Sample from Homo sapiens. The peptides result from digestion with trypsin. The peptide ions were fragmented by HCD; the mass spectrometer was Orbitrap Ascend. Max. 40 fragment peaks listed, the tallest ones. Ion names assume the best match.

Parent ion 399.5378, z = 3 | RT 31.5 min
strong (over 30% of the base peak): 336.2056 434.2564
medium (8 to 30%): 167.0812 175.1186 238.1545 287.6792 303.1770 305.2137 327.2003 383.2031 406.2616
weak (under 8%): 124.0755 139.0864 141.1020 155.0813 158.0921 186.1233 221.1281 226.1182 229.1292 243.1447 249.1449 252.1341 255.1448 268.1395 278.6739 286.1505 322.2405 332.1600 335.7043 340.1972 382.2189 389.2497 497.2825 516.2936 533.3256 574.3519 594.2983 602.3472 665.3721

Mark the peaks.
y1 +R: 175.1186
y3 +GA: 303.1770
y5 +PP: 497.2825
y5(2+): 249.1449
b1 +[+304.2071]-E: 434.2564
b2 +V: 533.3256
y1-NH3: 158.0921
y2-NH3: 229.1292
y3-NH3: 286.1505
y4-H2O: 382.2189
y4-NH3: 383.2031
y7-H3PO4: 665.3721
b3-H3PO4: 602.3472
a1: 406.2616
internal PGA: 226.1182
internal PPG: 252.1341
cleaved tag: 305.2137

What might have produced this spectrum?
{"[+304.2071]-EVS[+79.9663]PPGAR": 0.99}

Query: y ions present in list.
y1, y3 and y5.

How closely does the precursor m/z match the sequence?
The error is -0.6 ppm, given a calculated m/z of 399.5380.